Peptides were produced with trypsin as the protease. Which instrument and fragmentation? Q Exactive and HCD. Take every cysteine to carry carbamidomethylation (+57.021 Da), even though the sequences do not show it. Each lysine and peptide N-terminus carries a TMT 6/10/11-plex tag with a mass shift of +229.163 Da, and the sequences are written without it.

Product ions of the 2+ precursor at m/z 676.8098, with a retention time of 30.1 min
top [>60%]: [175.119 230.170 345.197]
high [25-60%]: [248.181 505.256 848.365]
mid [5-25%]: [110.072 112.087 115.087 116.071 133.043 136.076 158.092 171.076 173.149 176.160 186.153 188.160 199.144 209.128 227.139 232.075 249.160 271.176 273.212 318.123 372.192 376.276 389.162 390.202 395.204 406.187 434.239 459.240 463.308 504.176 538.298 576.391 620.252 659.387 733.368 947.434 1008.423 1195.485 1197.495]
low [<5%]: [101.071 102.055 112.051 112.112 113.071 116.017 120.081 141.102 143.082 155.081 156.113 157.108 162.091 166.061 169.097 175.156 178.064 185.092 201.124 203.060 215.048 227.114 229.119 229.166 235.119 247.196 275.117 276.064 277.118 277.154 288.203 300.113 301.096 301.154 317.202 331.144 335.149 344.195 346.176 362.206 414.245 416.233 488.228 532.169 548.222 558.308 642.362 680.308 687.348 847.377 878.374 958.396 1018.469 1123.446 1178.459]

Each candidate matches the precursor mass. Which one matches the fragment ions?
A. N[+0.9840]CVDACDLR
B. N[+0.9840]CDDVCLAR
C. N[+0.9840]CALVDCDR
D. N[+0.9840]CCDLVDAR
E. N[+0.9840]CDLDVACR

E. Number of matched b and y ions: 4 for A, 5 for B, 3 for C, 3 for D and 11 for E.

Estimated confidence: 99%
Peak identities: 112.087 is imm R-NH3 | 133.043 is imm C(cam) | 157.108 is y1-H2O | 158.092 is y1-NH3 | 175.119 is y1 | 230.170 is intact tag | 317.202 is a1 | 318.123 is y2-NH3 | 331.144 is VAC internal | 335.149 is y2 | 345.197 is b1 | 389.162 is y3-NH3 | 406.187 is y3 | 488.228 is y4-NH3 | 504.176 is CDLD internal | 505.256 is y4 | 620.252 is b3 | 733.368 is y6 | 848.365 is b5 | 947.434 is b6 | 1008.423 is y8 | 1018.469 is b7